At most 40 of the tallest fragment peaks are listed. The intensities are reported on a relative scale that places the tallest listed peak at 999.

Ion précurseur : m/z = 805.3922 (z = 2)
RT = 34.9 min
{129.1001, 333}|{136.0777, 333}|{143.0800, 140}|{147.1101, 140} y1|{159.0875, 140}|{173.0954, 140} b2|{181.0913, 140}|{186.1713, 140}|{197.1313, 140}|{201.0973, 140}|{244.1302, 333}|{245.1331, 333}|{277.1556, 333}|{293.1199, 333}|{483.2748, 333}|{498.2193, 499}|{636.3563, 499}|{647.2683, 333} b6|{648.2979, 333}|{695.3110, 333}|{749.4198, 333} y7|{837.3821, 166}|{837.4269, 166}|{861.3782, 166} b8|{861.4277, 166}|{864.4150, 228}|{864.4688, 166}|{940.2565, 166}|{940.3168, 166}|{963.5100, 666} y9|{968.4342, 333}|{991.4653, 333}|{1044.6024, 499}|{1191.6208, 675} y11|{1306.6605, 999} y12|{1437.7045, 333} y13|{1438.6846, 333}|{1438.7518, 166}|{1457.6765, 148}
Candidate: TAMDDLVDIFGSPTK, very likely
Monoisotopic mass: 1608.7705 Da
Precursor mass error: -0.4 ppm
Cleavages seen: 6 of 14
Neutral mass: 1608.770 Da

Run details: Experimental condition: organism: Schwanniomyces etchellsii; strain: CECT 11406; material: yeast cells. Digestion: trypsin. Instrument for these spectra: TripleTOF 6600+.